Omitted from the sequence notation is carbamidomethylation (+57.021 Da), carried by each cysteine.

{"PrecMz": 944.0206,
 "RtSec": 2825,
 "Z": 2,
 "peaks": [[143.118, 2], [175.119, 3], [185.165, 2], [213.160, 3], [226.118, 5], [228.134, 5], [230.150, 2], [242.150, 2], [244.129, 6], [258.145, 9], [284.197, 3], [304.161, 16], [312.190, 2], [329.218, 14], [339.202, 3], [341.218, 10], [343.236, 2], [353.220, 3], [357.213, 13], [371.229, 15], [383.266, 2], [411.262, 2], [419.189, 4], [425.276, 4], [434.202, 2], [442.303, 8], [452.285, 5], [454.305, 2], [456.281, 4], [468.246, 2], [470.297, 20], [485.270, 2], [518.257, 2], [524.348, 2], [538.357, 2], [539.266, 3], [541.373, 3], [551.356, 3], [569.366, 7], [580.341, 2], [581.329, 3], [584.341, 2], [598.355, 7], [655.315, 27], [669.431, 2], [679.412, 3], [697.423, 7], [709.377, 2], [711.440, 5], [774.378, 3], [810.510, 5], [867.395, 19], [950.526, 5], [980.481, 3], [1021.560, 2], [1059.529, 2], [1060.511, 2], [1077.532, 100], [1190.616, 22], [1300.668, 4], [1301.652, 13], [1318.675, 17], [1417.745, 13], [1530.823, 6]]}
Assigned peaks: y(1) +R = 175.119; y(2) +E = 304.161; y(3) +D = 419.189; y(4) +V = 518.257; y(5) +H = 655.315; y(7) +PD = 867.395; y(8) +L = 980.481; y(9) +P = 1077.532; y(9) 2+ = 539.266; y(10) +L = 1190.616; y(11) +Q = 1318.675; y(12) +V = 1417.745; y(12) 2+ = 709.377; y(13) +L = 1530.823; b(3) +VSG = 244.129; b(4) +I = 357.213; b(5) +L = 470.297; b(6) +V = 569.366; b(7) +Q = 697.423; b(8) +L = 810.510; y(9)-H2O = 1059.529; y(9)-NH3 = 1060.511; y(11)-H2O = 1300.668; y(11)-NH3 = 1301.652; b(3)-H2O = 226.118; b(4)-H2O = 339.202; b(5)-H2O = 452.285; b(6)-H2O = 551.356; b(7)-H2O = 679.412; a(4) = 329.218; a(5) = 442.303; a(6) = 541.373; a(7) = 669.431; LV-CO internal = 185.165; LV internal = 213.160; VQ internal = 228.134; QL internal = 242.150; SGI internal = 258.145; GIL internal = 284.197; LVQ internal = 341.218; SGIL internal = 371.229; GILV internal = 383.266; ILVQ internal = 454.305
Proposed sequence: VSGILVQLPLPDHVDER
Conf.: 0.99
PTMs: none; Chemical formula: C84H139N23O26; Monoisotopic mass: 1886.0262 Da; Error: +0.3 ppm; Explained intensity: 87%; Bond coverage: 13 of 16; Order not fixed by the main ion series: V1-G3, P11-D12

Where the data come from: Sample details: run type: standard. The fragments were produced by HCD. No biological sample was used; the peptides were synthesised.